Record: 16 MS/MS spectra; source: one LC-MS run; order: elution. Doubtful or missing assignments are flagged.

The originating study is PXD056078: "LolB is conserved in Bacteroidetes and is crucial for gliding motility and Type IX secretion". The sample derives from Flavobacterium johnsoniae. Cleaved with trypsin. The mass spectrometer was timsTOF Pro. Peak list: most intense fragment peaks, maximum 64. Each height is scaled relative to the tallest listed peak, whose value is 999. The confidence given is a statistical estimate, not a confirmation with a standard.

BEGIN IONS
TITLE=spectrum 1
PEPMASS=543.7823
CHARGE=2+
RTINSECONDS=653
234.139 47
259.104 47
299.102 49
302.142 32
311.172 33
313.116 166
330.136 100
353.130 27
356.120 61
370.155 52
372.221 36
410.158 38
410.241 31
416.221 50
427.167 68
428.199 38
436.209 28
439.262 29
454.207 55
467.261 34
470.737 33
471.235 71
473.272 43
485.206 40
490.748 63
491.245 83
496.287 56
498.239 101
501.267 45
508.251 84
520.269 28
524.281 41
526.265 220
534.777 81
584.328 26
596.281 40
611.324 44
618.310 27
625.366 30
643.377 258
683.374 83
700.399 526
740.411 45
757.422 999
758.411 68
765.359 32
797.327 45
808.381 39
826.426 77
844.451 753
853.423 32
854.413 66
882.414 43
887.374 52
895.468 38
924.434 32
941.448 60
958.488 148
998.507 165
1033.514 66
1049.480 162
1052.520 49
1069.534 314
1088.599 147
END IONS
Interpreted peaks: {"y5+": 473.272, "y7+ +VA": 643.377, "y8+ +G": 700.399, "y9+ +G": 757.422, "y10+ +S": 844.451, "y11+ +N": 958.488, "b4+": 330.136, "b11+": 853.423, "y4-H2O+": 372.221, "y7-H2O+": 625.366, "y8-NH3+": 683.374, "y11-NH3++": 471.235, "b4-NH3+": 313.116, "b8-H2O+": 596.281, "parent-H2O++": 534.777, "internal-GNS": 259.104, "internal-GVAT(-h2o)": 311.172}
Proposed sequence: AGNSGGVAT(-h2o)GVSK (toss-up, 45%) / AGNSGGVATGVS(-h2o)K (long shot, 35%) / other (long shot, 20%)
Positional isomers that this scan does not fully resolve.

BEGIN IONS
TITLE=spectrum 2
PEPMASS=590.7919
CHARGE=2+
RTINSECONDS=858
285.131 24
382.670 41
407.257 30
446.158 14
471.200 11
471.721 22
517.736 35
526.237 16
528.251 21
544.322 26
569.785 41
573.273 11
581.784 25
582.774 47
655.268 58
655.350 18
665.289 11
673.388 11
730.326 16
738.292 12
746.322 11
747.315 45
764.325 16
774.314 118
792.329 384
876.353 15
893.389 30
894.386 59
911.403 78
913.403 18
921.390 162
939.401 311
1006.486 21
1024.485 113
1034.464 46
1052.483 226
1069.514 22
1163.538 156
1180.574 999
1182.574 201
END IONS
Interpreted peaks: {"y6+": 792.329, "y7+ +F": 939.401, "y8+ +L": 1052.483, "b7+": 921.390, "b8+ +L": 1034.464, "b8++": 517.736, "y6-H2O+": 774.314, "a7+": 893.389, "parent-H2O++": 581.784, "parent+": 1180.574}
Proposed sequence: KLFEDTYLK, carrying an aluminium ion in place of three protons (+23.958 Da) at an undetermined site (very likely, 90%)

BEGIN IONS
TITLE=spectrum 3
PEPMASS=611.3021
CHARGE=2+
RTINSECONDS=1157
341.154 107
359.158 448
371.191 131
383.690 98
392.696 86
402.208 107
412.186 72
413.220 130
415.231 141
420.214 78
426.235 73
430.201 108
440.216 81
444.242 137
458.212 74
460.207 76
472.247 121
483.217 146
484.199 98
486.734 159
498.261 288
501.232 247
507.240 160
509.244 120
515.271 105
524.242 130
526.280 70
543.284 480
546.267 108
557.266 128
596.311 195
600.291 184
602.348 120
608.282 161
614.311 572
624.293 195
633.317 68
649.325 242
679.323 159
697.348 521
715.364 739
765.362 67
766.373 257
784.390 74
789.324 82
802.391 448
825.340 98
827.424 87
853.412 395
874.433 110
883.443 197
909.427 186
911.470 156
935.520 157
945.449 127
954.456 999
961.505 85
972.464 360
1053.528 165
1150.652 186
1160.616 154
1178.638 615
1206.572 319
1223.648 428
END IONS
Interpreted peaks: {"y4+": 420.214, "y5+ +S": 507.240, "y6+ +T": 608.282, "y7+ +A": 679.323, "b3+ +TQE": 359.158, "b4+ +I": 472.247, "b5+ +A": 543.284, "b6+ +A": 614.311, "b7+ +T": 715.364, "b8+ +S": 802.391, "b6-H2O+": 596.311, "b7-H2O+": 697.348, "b8-H2O+": 784.390, "b10-H2O+": 972.464, "a4+": 444.242, "internal-QEI": 371.191}
Proposed sequence: TQEIAATSSTVN (near certain, 99%)
Elemental formula: C49H84N14O22

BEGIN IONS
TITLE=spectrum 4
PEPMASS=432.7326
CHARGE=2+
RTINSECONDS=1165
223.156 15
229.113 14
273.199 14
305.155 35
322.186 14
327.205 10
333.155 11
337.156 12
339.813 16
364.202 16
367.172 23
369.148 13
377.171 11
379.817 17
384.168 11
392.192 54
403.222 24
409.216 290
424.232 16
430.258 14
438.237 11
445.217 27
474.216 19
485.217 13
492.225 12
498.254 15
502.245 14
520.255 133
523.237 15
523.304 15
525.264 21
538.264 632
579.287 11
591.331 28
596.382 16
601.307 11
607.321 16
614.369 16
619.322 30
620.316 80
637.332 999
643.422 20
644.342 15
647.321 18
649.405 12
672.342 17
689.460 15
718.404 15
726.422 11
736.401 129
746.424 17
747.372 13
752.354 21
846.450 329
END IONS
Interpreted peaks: {"y2+ +FR": 322.186, "y3+ +S": 409.216, "y4+ +E": 538.264, "y5+ +V": 637.332, "y6+ +V": 736.401, "b3+ +QVV": 327.205, "y3-NH3+": 392.192, "y4-H2O+": 520.255, "y5-H2O+": 619.322, "y5-NH3+": 620.316, "b4-H2O+": 438.237, "b5-H2O+": 525.264, "b6-H2O+": 672.342}
Proposed sequence: QVVESFR (near certain, 99%)
Elemental formula: C38H61N11O12

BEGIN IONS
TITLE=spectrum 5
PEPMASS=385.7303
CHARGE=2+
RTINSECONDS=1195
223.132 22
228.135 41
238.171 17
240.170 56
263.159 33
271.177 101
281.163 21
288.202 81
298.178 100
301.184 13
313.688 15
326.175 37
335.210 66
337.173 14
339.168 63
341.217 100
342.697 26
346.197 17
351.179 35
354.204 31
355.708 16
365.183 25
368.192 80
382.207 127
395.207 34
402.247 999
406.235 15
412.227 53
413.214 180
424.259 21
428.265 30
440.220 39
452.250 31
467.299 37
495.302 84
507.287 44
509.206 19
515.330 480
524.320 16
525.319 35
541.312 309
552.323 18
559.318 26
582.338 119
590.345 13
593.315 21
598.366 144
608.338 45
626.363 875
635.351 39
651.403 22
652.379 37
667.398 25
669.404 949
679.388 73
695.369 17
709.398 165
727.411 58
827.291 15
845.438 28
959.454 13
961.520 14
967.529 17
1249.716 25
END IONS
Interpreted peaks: {"y2+ +IR": 288.202, "y3+ +N": 402.247, "y4+ +I": 515.330, "y5+ +T(-h2o)": 598.366, "y6+ +A": 669.404, "y6++": 335.210, "y2-NH3+": 271.177, "y6-H2O+": 651.403, "y6-NH3+": 652.379, "a3+": 228.135, "internal-INI": 341.217, "internal-AT(-h2o)IN": 382.207}
Proposed sequence: TAT(-h2o)INIR (very likely, 90%)
Elemental formula: C33H59N11O10

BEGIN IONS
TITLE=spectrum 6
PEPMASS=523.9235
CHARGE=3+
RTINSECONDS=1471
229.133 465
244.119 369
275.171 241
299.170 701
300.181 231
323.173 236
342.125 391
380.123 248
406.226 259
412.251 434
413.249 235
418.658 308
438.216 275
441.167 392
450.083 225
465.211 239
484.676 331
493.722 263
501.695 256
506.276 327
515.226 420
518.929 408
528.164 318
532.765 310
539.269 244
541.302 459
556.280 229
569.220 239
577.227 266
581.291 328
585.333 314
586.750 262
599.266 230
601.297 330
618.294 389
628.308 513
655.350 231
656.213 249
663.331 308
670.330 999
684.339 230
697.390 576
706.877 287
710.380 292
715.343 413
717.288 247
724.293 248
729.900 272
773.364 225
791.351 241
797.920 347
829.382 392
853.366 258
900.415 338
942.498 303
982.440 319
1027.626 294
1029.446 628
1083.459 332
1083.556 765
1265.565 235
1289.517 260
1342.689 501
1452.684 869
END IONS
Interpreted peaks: nothing assigned
Proposed sequence: no peptide assigned

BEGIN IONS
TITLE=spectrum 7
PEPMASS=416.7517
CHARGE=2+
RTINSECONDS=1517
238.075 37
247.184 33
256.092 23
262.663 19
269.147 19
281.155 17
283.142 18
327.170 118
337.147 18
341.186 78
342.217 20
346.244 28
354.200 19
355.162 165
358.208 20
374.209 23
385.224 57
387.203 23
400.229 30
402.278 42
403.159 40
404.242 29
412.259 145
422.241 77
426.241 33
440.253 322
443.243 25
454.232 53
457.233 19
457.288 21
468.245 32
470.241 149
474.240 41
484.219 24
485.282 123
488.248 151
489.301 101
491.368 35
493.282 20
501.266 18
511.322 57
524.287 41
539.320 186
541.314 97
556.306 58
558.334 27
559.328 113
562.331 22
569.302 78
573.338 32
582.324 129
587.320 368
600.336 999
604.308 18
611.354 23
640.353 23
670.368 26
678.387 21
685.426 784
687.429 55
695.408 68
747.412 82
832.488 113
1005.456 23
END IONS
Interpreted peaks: {"y4+": 402.278, "y5+ +S": 489.301, "y7+ +IT(-h2o)": 685.426, "b5+": 488.248, "b6+ +V": 587.320, "b5-H2O+": 470.241, "b6-H2O+": 569.302, "a6+": 559.328}
Proposed sequence: FIT(-h2o)SGVVK (very likely, 85%) / other (long shot, 15%)
Elemental formula: C40H65N9O10

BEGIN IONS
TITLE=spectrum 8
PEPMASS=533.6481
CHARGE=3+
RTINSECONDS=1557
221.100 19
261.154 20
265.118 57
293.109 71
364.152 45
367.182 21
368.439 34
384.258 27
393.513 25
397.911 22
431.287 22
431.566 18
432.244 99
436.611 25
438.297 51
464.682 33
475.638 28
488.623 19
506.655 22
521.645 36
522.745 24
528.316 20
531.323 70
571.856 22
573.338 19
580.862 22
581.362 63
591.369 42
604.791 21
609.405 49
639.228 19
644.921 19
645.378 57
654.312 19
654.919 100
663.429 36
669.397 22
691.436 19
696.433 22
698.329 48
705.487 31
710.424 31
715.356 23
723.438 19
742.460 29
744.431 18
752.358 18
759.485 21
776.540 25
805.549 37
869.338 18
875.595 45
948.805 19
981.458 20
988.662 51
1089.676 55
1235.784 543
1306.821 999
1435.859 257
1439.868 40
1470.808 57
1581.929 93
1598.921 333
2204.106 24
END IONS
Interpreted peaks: {"y4+": 432.244, "y5+ +V": 531.323, "y11+": 1235.784, "y12+ +A": 1306.821, "y13+ +E": 1435.859, "b2+ +YE": 293.109, "b3+ +A": 364.152, "b12++": 669.397, "y7-H2O+": 723.438, "a2+": 265.118, "parent+": 1598.921}
Proposed sequence: YEAPIRKPLVIGDK (likely, 75%) / other (long shot, 25%)

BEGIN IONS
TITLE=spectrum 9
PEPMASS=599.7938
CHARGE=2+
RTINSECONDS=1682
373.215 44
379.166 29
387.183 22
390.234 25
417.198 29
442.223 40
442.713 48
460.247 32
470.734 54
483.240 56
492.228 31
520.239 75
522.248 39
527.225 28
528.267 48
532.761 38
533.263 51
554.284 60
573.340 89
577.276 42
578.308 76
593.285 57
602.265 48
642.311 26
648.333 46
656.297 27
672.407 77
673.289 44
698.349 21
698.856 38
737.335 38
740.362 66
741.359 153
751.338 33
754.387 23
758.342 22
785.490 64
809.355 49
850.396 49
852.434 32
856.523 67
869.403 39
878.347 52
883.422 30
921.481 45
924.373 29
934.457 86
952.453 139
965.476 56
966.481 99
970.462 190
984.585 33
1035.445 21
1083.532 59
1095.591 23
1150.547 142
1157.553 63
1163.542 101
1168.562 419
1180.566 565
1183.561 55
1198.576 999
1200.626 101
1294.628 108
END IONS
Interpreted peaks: nothing assigned
Proposed sequence: no reliable match

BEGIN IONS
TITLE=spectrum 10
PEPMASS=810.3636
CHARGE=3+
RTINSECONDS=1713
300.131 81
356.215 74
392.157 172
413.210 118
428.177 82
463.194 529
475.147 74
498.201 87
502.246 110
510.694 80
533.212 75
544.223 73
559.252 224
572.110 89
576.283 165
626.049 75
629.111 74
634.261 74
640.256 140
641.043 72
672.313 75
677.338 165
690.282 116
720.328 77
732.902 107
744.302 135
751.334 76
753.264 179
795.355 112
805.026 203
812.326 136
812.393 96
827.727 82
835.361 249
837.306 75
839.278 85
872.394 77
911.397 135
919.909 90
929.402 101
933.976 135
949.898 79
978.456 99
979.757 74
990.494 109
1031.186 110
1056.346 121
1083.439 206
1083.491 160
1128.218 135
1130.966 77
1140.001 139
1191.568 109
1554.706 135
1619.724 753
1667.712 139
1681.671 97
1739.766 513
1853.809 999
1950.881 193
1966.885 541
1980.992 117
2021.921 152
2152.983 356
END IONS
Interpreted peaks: {"y7+": 911.397, "y9+ +AT": 1083.491, "y12++ +NLE": 720.328, "y13+ +N(deam)": 1554.706, "y15+ +AN": 1739.766, "y16+ +N": 1853.809, "y17+ +I": 1966.885, "b3+ +YNN": 392.157, "b4+ +A": 463.194, "b5+ +I": 576.283, "b5-NH3+": 559.252, "b6-H2O+": 672.313, "internal-NNA": 300.131}
Proposed sequence: YNNAINANN(deam)NLEATAYYSHDR (toss-up, 60%) / YNNAINAN(deam)NNLEATAYYSHDR (long shot, 20%) / YNNAINANNN(deam)LEATAYYSHDR (long shot, 5%) / other (long shot, 15%)
Positional isomers that this scan does not fully resolve.

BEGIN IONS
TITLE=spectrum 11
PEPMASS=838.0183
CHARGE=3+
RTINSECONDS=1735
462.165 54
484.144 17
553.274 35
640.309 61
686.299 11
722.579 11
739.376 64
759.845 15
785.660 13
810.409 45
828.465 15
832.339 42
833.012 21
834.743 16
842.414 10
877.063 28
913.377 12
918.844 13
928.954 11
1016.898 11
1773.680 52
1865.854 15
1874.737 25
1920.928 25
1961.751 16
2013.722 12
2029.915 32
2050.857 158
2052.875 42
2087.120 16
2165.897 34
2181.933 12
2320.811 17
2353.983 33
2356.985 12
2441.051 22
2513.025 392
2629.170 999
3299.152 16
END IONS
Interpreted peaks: {"y4+": 553.274, "y5+ +S": 640.309, "y6+ +V": 739.376, "y7+ +A": 810.409, "y18+": 2050.857, "y19+ +D": 2165.897, "y21+ +GM": 2353.983, "b5+": 462.165, "b17+": 1773.680, "parent-NH3+++": 832.339}
Proposed sequence: ASGMDPETNSFGDENQAVSSYQR + a sodium ion in place of a proton (+21.982 Da) (site open) (toss-up, 40%) / other (toss-up, 60%)

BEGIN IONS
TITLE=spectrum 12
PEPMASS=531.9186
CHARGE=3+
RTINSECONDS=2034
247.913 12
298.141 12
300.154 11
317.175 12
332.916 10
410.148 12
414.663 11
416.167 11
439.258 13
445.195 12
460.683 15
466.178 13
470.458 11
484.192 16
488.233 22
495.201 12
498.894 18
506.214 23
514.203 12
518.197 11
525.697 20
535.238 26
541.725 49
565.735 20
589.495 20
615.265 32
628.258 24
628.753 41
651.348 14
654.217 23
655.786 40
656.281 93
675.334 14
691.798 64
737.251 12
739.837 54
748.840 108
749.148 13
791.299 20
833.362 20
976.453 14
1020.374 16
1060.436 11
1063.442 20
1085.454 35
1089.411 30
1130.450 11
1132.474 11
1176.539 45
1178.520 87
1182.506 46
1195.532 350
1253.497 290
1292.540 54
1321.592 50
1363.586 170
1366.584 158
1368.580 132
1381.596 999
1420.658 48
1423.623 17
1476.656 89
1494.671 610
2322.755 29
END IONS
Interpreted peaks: {"y8++": 506.214, "y9++ +A": 541.725, "y10+ +L": 1195.532, "y11++ +D": 655.786, "y12+ +A": 1381.596, "y13+ +L": 1494.671, "b11++": 615.265, "y4-H2O+": 514.203, "y10-NH3+": 1178.520, "y11-H2O+": 1292.540, "y12-H2O+": 1363.586, "y13-H2O+": 1476.656}
Proposed sequence: VLADLAMNHPEAFK and a calcium ion in place of two protons (+37.947 Da), position not fixed by the fragments (very likely, 90%)

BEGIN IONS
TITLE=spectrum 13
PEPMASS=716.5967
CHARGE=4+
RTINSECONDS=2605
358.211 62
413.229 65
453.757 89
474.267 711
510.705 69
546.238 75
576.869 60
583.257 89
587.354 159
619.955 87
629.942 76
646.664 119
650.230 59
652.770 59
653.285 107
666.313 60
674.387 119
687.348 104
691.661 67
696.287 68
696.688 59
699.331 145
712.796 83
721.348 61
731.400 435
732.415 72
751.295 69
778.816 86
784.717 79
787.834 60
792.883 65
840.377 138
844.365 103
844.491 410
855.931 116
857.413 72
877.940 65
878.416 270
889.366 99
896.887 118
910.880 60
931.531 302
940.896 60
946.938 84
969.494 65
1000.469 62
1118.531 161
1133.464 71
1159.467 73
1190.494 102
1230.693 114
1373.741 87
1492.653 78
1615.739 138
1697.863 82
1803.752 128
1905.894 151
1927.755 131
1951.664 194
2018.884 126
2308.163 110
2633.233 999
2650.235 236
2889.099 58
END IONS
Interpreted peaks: {"y4+": 474.267, "y5+ +L": 587.354, "y6+ +S": 674.387, "y7+ +G": 731.400, "y8+ +I": 844.491, "y9+ +S": 931.531, "y14+": 1373.741, "b6+": 650.230, "b11+": 1133.464, "b12+ +G": 1190.494}
Proposed sequence: NIPDADPESGLGSNVGSQGLSIGSLPTTR, carrying an aluminium ion in place of three protons (+23.958 Da) at an undetermined site (toss-up, 40%) / other (toss-up, 60%)

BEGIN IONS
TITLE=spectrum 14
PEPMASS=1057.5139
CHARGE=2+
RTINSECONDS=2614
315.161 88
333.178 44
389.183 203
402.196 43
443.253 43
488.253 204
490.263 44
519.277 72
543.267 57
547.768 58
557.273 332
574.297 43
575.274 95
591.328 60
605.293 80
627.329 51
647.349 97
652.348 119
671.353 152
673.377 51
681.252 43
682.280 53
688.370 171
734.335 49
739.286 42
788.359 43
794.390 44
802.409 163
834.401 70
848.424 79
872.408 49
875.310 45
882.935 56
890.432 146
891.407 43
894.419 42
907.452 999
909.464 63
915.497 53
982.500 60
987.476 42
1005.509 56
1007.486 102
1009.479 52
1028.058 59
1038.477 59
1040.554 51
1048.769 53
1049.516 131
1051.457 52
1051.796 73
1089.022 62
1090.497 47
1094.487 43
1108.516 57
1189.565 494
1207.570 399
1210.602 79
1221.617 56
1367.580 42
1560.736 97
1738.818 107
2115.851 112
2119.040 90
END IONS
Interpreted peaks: {"y5+": 652.348, "y11++": 605.293, "y13++ +EE": 734.335, "b3+ +KGE": 315.161, "b10+": 1090.497, "b11+ +V": 1189.565, "b15+": 1560.736, "y3-NH3+": 389.183, "y9-H2O+": 1005.509, "y16-NH3++": 891.407}
Proposed sequence: KGEAIFEEGEVTNGVFC(cam)VK at M+1 (toss-up, 50%) / other (toss-up, 50%)

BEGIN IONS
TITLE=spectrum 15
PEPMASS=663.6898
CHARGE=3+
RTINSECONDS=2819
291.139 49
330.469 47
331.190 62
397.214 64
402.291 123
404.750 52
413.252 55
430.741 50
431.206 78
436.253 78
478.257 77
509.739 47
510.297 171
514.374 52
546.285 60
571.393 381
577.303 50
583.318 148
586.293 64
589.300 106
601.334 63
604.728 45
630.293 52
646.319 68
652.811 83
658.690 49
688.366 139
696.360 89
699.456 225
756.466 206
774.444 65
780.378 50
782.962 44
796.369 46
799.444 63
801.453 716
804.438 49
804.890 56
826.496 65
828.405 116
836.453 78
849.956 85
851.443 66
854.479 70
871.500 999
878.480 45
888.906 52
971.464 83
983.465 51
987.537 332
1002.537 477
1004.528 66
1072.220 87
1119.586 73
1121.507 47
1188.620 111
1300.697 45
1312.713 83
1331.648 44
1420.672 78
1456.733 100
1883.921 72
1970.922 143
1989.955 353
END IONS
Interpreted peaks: {"y4+": 514.374, "y5+ +G": 571.393, "y6+ +Q": 699.456, "y7+ +G": 756.466, "y8+ +N(deam)": 871.500, "y8++": 436.253, "y9+ +M": 1002.537, "y10+ +W": 1188.620, "b5+": 589.300, "b6+ +V": 688.366, "b7+ +L": 801.453, "b8+ +W": 987.537, "b15++": 851.443, "y8-NH3+": 854.479, "y10-NH3++": 586.293}
Proposed sequence: YKPAEVLWMN(deam)GQGILIR (near certain, 99%)
Elemental formula: C92H145N23O24S

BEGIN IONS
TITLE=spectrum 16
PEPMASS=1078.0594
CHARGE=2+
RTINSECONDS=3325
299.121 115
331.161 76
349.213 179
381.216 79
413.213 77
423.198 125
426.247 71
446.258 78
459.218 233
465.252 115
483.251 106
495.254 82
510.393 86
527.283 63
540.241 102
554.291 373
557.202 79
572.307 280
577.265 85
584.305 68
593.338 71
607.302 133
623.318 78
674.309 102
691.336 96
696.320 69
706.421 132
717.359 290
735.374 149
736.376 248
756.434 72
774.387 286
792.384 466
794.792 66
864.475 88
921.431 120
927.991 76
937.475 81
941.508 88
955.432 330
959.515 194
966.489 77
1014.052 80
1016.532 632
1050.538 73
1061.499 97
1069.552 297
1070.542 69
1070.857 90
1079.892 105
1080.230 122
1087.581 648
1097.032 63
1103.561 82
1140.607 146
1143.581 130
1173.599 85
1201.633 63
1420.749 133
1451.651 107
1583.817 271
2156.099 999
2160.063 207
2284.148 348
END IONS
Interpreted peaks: {"y3+ +TTK": 349.213, "y5+ +MI": 593.338, "y6+ +L": 706.421, "y9+ +N(-nh3)GV": 959.515, "y10+ +G": 1016.532, "y11+ +A": 1087.581, "y14+ +GYL": 1420.749, "y15+ +Y": 1583.817, "y18++ +SAL": 927.991, "b6+": 459.218, "b7+ +L": 572.307, "b8+ +Y": 735.374, "b9+ +G": 792.384, "y9-H2O+": 941.508, "y11-NH3+": 1070.542, "b7-H2O+": 554.291, "b8-H2O+": 717.359, "b9-H2O+": 774.387, "b11-H2O+": 1050.538, "parent-NH3++": 1069.552, "internal-ATAS": 331.161}
Proposed sequence: GATASALYGYLAGN(-nh3)GVLMITTK (likely, 70%) / other (long shot, 30%)